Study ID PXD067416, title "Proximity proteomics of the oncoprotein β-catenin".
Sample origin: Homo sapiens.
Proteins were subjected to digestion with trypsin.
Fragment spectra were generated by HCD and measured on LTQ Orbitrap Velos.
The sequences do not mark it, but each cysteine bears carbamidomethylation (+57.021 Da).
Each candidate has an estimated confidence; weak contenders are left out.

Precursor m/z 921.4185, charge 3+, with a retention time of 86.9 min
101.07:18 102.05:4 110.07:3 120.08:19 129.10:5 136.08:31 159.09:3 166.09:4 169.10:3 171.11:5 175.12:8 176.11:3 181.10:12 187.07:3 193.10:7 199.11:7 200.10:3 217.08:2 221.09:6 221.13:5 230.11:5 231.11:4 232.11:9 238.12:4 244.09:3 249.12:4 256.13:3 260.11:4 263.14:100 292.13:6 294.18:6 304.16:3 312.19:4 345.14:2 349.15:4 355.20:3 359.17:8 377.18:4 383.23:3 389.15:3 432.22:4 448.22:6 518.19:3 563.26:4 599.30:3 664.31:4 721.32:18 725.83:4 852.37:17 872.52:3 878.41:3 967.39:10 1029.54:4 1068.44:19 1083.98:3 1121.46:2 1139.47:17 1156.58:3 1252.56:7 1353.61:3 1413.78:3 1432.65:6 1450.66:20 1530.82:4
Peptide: CVEELKHFIAEYDTSTQDFGEPF
Confidence in the match: 90%
Modified residues: only the fixed ones
Chemical formula: C124H176N28O42S
Calculated monoisotopic mass: 2761.2218 Da
Mass error: +4.3 ppm
Cleavages seen: 7 of 22
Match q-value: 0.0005
From protein: Isoform 2 of Periphilin-1 (PPHLN1, Q8NEY8-2)
Protein's organism: Homo sapiens
Neutral mass: 2761.234 Da
Peak assignments: Q immonium = 101.07; E immonium = 102.05; H immonium = 110.07; F immonium = 120.08; Y immonium = 136.08; y1 = 166.09; a2 = 232.11; b2 = 260.11; y2 = 263.14; int TQD = 345.14; b3 = 389.15; b4 = 518.19; b7-H2O = 878.41; b18++ = 1083.98; b9 = 1156.58